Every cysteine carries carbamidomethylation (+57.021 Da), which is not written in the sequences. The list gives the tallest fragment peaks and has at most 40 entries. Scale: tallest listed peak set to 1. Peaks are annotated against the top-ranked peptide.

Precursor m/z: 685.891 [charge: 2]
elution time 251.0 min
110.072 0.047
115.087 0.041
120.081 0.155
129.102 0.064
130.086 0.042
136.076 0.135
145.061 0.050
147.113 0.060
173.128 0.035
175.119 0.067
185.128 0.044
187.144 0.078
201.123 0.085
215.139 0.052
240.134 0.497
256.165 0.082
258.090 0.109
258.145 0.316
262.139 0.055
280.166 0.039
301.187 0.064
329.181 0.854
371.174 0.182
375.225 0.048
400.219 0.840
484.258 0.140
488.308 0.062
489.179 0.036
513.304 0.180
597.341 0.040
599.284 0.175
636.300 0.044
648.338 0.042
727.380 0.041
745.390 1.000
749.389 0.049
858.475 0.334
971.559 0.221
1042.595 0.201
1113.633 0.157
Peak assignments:
- y(1) +K, 147.113
- y(2) +D, 262.139
- y(3) +L, 375.225
- y(4) +L, 488.308
- y(5) +C, 648.338
- y(6) +P, 745.390
- y(7) +L, 858.475
- y(8) +L, 971.559
- y(9) +A, 1042.595
- y(10) +A, 1113.633
- b(1) +(+43.01)-T, 145.061
- b(2) +I, 258.145
- b(3) +A, 329.181
- b(4) +A, 400.219
- b(5) +L, 513.304
- y(1)-H2O, 129.102
- y(1)-NH3, 130.086
- y(6)-H2O, 727.380
- b(2)-H2O, 240.134
- a(3), 301.187
- IA internal, 185.128
- IAA internal, 256.165
- PC internal, 258.090
- LPC internal, 371.174
- LLPC internal, 484.258
- PCLLD internal, 599.284
Best match: (+43.01)-TIAALLPCLLDK
Certainty: 99%
Mods: carbamylation on the N-terminus
Explained intensity: 87%
Bond coverage: 11 of 11

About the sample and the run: Sample: Homo sapiens. Sample conditions: material: cell line; strain: KURAMOCHI. The enzyme used for digestion was trypsin. Fragmentation mode: HCD.